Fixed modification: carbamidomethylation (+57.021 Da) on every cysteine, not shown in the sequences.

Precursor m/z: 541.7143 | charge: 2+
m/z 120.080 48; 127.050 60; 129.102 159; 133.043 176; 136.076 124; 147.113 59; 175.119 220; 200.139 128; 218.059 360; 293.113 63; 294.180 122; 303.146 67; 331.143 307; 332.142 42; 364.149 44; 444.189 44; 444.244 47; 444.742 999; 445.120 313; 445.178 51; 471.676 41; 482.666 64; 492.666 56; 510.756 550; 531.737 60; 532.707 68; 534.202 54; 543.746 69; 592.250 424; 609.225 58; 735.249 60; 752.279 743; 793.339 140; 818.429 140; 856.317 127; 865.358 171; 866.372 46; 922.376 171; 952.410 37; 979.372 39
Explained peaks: 175.119 is y1 +R, 592.250 is y5, 752.279 is y6 +C, 865.358 is y7 +L, 922.376 is y8 +G, 218.059 is b2 +CG, 331.143 is b3 +L, 735.249 is y6-NH3, 133.043 is a1, 303.146 is a3, 532.707 is precursor-H2O++
Sequence: CGLCGNMDR
Match confidence: 0.99
Close rivals: none
Chemical formula: C39H67N15O15S3; Calculated monoisotopic mass: 1081.4103 Da; Precursor mass error: +3.4 ppm; Observed mass: 1081.414 Da; Cleavage: one end was not made by the enzyme; Order not shown by the fragments: G5-D8

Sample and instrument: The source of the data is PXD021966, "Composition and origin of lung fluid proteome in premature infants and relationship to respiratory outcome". Material from Homo sapiens was analysed. Protease used: trypsin. Fragment spectra were generated by HCD and measured on Q Exactive.